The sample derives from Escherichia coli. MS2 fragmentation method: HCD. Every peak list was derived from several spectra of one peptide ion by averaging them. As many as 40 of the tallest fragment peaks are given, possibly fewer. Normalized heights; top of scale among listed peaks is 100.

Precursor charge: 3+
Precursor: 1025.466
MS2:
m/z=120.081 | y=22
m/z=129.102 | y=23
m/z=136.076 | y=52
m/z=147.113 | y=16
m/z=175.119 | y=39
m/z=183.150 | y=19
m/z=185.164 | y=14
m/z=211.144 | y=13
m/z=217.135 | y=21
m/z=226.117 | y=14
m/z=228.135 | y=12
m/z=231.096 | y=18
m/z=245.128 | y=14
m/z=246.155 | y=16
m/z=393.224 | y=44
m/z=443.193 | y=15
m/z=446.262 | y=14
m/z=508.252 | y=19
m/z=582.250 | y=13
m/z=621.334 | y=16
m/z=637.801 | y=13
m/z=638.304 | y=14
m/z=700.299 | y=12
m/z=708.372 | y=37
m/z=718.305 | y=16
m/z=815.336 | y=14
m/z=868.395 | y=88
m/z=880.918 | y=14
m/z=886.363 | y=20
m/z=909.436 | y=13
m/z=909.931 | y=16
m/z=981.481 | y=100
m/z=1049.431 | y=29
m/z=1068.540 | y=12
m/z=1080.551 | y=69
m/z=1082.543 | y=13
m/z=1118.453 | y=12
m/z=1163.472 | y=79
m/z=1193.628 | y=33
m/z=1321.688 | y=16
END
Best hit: YAEAQHDAYN[Deamidated]PFDTEQLVIC[Carbamidomethyl]SLDFAR
Probability correct: 55%
Alternative assignments: YAEAQHDAYNPFDTEQ[Deamidated]LVIC[Carbamidomethyl]SLDFAR - 45%
The peaks do not settle the modification site.
Source protein: RNA polymerase-associated protein RapA (rapA, P60240) | Location: 235-260
Annotated peaks, assuming the first:
- immonium F, 120.08
- immonium Y, 136.08
- y(1)+, 175.12
- internal PF-CO, 217.14
- internal TE, 231.10
- internal PF, 245.13
- y(2)+, 246.16
- y(3)+, 393.22
- y(4)+, 508.25
- y(5)+, 621.33
- b(6)+, 700.30
- y(6)+, 708.37
- internal PFDTEQ, 718.31
- b(7)+, 815.34
- y(7)+, 868.40
- b(8)+, 886.36
- y(8)+, 981.48
- b(9)+, 1049.43
- y(9)+, 1080.55
- y(10)+, 1193.63
- y(11)+, 1321.69